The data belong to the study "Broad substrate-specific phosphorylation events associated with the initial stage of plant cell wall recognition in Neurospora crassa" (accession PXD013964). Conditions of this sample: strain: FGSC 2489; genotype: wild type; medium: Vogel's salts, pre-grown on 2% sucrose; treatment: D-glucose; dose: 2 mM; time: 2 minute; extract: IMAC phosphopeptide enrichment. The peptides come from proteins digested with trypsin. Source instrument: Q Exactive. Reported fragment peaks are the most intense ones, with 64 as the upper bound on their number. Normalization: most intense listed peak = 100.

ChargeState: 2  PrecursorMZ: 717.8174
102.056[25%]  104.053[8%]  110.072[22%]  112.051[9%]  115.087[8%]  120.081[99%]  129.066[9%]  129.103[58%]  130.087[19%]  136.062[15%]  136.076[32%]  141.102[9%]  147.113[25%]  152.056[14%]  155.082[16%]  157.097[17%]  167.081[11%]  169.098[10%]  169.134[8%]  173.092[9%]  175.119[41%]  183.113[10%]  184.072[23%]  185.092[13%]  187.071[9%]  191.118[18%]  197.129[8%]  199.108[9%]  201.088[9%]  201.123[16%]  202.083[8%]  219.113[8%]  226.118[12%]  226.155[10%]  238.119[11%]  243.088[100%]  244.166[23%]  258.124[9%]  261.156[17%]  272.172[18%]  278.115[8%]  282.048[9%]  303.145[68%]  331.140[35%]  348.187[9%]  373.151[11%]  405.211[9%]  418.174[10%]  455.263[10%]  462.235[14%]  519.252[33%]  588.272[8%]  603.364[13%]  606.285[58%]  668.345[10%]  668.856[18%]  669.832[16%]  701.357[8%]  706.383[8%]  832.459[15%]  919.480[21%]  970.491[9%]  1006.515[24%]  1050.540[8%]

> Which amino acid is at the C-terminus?
Residue: lysine (K).

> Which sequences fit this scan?
NS(+79.97)FSSILSGGGSNK - 98%

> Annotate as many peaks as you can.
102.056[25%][unknown]  104.053[8%][unknown]  110.072[22%][unknown]  112.051[9%][unknown]  115.087[8%][unknown]  120.081[99%][immonium F]  129.066[9%][unknown]  129.103[58%][y1-H2O]  130.087[19%][y1-NH3]  136.062[15%][unknown]  136.076[32%][unknown]  141.102[9%][unknown]  147.113[25%][y1]  152.056[14%][unknown]  155.082[16%][unknown]  157.097[17%][unknown]  167.081[11%][unknown]  169.098[10%][unknown]  169.134[8%][unknown]  173.092[9%][unknown]  175.119[41%][unknown]  183.113[10%][unknown]  184.072[23%][b2-H3PO4]  185.092[13%][unknown]  187.071[9%][unknown]  191.118[18%][unknown]  197.129[8%][unknown]  199.108[9%][unknown]  201.088[9%][unknown]  201.123[16%][unknown]  202.083[8%][internal-SGG]  219.113[8%][unknown]  226.118[12%][unknown]  226.155[10%][unknown]  238.119[11%][unknown]  243.088[100%][unknown]  244.166[23%][unknown]  258.124[9%][unknown]  261.156[17%][y2]  272.172[18%][unknown]  278.115[8%][unknown]  282.048[9%][b2]  303.145[68%][unknown]  331.140[35%][b3-H3PO4]  348.187[9%][y3]  373.151[11%][unknown]  405.211[9%][y4]  418.174[10%][b4-H3PO4]  455.263[10%][unknown]  462.235[14%][y5]  519.252[33%][y6]  588.272[8%][y7-H2O]  603.364[13%][unknown]  606.285[58%][y7]  668.345[10%][unknown]  668.856[18%][unknown]  669.832[16%][unknown]  701.357[8%][y8-H2O]  706.383[8%][unknown]  832.459[15%][y9]  919.480[21%][y10]  970.491[9%][unknown]  1006.515[24%][y11]  1050.540[8%][unknown]

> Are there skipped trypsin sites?
No missed cleavages.

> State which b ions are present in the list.
b2.

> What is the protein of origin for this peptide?
Ubiquitin carboxyl-terminal hydrolase (NCU04014, Q1K614), residues 976 to 989.

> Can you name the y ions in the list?
y1, y2, y3, y4, y5, y6, y7, y9, y10 and y11.